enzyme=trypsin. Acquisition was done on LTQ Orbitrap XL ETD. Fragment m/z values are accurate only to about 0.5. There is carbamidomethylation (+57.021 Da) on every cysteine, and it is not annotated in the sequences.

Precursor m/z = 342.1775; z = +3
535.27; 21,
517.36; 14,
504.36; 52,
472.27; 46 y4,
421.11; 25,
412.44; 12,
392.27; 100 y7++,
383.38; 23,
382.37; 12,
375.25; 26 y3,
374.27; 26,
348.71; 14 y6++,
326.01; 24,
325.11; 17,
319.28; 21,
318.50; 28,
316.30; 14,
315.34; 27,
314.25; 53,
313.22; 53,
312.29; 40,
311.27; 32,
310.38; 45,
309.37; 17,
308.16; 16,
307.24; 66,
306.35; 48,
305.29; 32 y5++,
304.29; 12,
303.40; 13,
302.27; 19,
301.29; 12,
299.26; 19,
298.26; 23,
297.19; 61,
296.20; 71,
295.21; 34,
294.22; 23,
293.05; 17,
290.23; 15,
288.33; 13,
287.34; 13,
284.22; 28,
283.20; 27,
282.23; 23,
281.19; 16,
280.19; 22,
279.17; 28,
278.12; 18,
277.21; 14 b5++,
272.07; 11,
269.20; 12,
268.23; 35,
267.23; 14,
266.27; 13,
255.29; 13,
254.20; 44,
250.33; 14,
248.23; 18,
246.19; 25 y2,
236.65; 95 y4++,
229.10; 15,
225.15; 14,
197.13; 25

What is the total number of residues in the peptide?
9 residues in total.

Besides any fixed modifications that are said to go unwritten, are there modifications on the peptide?
No modification to report.

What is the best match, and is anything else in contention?
QLSSHPEAR
Est. probability: 99%
Competing matches: none found

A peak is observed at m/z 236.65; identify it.
m/z 236.65, ion y4++, the last 4 residues (PEAR), charge 2+.

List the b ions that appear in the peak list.
b5.

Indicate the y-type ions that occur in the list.
y2, y3, y4, y5, y6 and y7.